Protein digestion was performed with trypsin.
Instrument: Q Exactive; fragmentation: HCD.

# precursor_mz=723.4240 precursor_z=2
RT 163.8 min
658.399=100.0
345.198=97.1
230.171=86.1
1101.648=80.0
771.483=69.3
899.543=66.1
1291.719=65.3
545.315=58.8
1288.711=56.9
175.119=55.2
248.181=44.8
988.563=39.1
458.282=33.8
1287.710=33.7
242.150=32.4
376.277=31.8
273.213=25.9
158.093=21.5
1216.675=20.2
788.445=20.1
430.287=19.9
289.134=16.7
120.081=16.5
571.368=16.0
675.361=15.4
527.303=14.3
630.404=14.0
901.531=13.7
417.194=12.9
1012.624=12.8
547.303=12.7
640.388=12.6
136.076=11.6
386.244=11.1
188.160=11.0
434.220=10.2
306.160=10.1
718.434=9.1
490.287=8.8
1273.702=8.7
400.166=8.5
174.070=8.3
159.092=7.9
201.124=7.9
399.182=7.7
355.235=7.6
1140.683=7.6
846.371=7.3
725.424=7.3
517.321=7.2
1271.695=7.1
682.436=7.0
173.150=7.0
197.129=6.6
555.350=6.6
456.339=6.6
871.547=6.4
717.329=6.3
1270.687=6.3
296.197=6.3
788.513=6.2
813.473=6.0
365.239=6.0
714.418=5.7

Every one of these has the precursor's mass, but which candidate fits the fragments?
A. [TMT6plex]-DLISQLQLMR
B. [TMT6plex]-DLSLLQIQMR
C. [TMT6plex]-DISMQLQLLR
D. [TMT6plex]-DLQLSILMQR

Choice B ([TMT6plex]-DLSLLQIQMR). Totals of matched b and y ions: 12 for A, 17 for B, 7 for C and 9 for D.

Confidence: near certain, 99%
Ion assignments: 175.119 (y1 +R), 306.160 (y2 +M), 434.220 (y3 +Q), 547.303 (y4 +I), 675.361 (y5 +Q), 788.445 (y6 +L), 901.531 (y7 +L), 988.563 (y8 +S), 1101.648 (y9 +L), 345.198 (b1 +[TMT6plex]-D), 458.282 (b2 +L), 545.315 (b3 +S), 658.399 (b4 +L), 771.483 (b5 +L), 899.543 (b6 +Q), 1012.624 (b7 +I), 1140.683 (b8 +Q), 158.093 (y1-NH3), 289.134 (y2-NH3), 417.194 (y3-NH3), 527.303 (b3-H2O), 640.388 (b4-H2O), 430.287 (a2), 517.321 (a3), 630.404 (a4), 871.547 (a6), 714.418 (precursor-H2O++), 201.124 (internal LS), 242.150 (internal LQ), 355.235 (internal LLQ), 230.171 (cleaved tag)